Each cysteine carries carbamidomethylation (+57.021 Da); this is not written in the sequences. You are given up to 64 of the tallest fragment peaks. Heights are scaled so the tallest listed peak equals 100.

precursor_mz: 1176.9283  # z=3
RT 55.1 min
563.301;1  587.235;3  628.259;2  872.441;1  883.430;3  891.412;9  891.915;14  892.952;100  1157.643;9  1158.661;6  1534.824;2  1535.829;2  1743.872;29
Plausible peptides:
  [Acetyl]-DSKAYYHLLEQVAPKGDEEGVPAVVIDMSGLR (low, 60%)
Precursor neutral mass: 3527.763 Da
Ion assignments: y5+ (563.301) | y17++ (872.441) | y11+ (1157.643) | y17+ (1743.872)

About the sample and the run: This sample is of Homo sapiens origin. The protease here was trypsin. Fragmentation used: HCD.